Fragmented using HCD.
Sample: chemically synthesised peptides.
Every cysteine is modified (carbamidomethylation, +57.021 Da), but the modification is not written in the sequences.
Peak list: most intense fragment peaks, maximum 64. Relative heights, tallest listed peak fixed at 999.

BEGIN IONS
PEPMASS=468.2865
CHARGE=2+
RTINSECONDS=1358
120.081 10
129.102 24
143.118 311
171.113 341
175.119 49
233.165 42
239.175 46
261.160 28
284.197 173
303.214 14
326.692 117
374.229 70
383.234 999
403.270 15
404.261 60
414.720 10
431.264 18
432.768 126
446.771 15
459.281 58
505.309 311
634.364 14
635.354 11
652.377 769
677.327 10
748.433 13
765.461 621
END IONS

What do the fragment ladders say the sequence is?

The precursor m/z of 468.2865 at charge 2+ translates to a neutral mass of 934.558 Da.

Here is the y series, read from the C-terminus and starting from water plus a proton (19.018):
y1 175.119: +156.101 = R
y2 303.214: +128.095 = K
y3 404.261: +101.047 = T
y4 505.309: +101.048 = T
y5 652.377: +147.068 = F
y6 765.461: +113.084 = L/I
Remainder from the last y ion to MH+: 170.10 = a gap, perhaps A + V, or G + L/I

From a start of one proton (1.007), the b ions read from the N-terminal end:
b2 171.113: +170.106 = a gap, perhaps A + V, or G + L/I
b3 284.197: +113.084 = L/I
b4 431.264: +147.067 = F

The steps fix [gap 170.106]LFTTKR, where a mass stands for residues that they leave open. L stands for leucine or isoleucine, which have the same mass.

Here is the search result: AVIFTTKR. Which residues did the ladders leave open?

AV accounts for the 170.106 gap (calc. 170.106).
The whole peptide comes to 934.560 Da, against 934.558 measured.

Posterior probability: 99%
What each peak is: 175.119 = y1; 303.214 = y2; 404.261 = y3; 505.309 = y4; 652.377 = y5; 326.692 = y5²⁺; 765.461 = y6; 383.234 = y6²⁺; 432.768 = y7²⁺; 171.113 = b2; 284.197 = b3; 431.264 = b4; 634.364 = y5-H2O; 635.354 = y5-NH3; 748.433 = y6-NH3; 374.229 = y6-H2O²⁺; 143.118 = a2; 403.270 = a4; 459.281 = precursor-H2O²⁺; 233.165 = IF-CO internal; 261.160 = IF internal; 120.081 = imm(F)